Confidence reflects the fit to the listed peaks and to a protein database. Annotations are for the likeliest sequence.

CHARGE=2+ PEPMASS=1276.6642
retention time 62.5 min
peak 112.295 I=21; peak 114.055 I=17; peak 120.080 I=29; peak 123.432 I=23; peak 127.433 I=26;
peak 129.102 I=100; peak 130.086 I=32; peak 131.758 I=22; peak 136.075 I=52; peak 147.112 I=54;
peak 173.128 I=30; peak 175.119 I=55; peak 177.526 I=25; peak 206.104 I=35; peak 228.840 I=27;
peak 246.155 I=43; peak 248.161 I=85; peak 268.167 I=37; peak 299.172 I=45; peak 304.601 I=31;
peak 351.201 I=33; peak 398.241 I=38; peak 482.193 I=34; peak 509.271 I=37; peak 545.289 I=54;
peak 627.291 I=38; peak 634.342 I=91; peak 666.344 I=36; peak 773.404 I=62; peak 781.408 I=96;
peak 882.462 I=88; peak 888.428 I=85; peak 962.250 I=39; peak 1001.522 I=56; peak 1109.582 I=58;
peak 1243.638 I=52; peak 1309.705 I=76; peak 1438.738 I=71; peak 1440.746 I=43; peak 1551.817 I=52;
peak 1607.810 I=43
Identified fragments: 147.11 -> y1 +K | 248.16 -> y2 +T | 634.34 -> y6 | 781.41 -> y7 +F | 882.46 -> y8 +T | 1109.58 -> y10 +NL | 1309.71 -> y12 +SL | 1438.74 -> y13 +E | 1551.82 -> y14 +L | 545.29 -> b5 | 773.40 -> b7 +LD | 888.43 -> b8 +D | 1001.52 -> b9 +L | 1243.64 -> b11 +LE | 129.10 -> y1-H2O | 130.09 -> y1-NH3 | 398.24 -> b4-H2O | 120.08 -> imm F
Candidates:
  KSLSELDDLLESLNLTFGTDITK 99%
Modifications: none | Theoretical neutral mass: 2551.3269 Da | Mass error: -5.1 ppm | Explained intensity: 60% | Bond coverage: 12 of 22 | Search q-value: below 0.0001 | Source protein: DNA-directed RNA polymerase subunit alpha (rpoA, A0A2G8I966) | Taxon: Prevotella intermedia | Precursor neutral mass: 2551.314 Da | Order taken from the database: K1-E5, L6-D7, S12-L13, N14-L15, G18-I21

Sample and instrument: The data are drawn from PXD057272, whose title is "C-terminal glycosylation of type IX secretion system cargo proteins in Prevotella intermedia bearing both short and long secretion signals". Source organism: Prevotella intermedia ATCC 25611 = DSM 20706. Proteolysis was carried out with trypsin. Tandem mass spectra were obtained on Orbitrap Fusion Lumos.